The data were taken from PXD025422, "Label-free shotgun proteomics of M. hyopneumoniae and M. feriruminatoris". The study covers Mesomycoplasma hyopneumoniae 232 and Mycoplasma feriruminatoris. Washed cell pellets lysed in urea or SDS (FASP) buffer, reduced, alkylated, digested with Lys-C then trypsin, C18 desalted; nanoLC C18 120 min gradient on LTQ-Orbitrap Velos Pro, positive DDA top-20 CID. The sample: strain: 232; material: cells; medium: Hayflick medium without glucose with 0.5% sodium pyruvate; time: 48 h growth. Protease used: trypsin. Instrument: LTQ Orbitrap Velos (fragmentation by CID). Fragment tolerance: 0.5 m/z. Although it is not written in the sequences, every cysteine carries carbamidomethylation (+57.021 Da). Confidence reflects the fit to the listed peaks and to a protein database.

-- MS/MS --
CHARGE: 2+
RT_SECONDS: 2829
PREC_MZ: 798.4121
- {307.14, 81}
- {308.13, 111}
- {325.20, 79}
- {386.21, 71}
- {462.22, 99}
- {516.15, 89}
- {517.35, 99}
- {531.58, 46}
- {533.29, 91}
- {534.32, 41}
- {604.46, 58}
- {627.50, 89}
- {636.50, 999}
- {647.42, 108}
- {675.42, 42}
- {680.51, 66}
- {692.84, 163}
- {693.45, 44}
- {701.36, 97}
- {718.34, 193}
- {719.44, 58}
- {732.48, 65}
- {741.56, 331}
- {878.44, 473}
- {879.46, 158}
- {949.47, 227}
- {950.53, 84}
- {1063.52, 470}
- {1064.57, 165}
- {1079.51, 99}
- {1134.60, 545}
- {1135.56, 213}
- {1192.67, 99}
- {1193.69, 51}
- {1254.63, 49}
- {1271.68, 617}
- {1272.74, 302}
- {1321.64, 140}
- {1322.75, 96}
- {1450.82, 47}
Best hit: NPIHANAPTYLEQK
Reliability: 99%
Share of listed intensity explained: 97%
Cleavages seen: 11 of 13
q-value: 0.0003
Protein match: ATP synthase subunit beta (atpD, Q601Z5)
Protein positions: 112-125
Residues whose order the peaks leave open: P8-T9, Q13-K14
Ions assigned: {"307.14": "b3-18", "308.13": "b3-17", "325.20": "b3", "386.21": "y3-18", "462.22": "b4", "516.15": "b5-17", "517.35": "y4", "533.29": "b5", "534.32": "b5 isotope", "627.50": "y11-18^2+", "636.50": "y11^2+", "647.42": "b6", "680.51": "y5", "692.84": "y12^2+", "701.36": "b7-17", "718.34": "b7", "719.44": "b7 isotope", "732.48": "y13-18^2+", "741.56": "y13^2+", "878.44": "y7", "879.46": "y7 isotope", "949.47": "y8", "950.53": "y8 isotope", "1063.52": "y9", "1064.57": "y9 isotope", "1079.51": "b10", "1134.60": "y10", "1135.56": "y10 isotope", "1192.67": "b11", "1193.69": "b11 isotope", "1254.63": "y11-17", "1271.68": "y11", "1272.74": "y11 isotope", "1321.64": "b12", "1322.75": "b12 isotope"}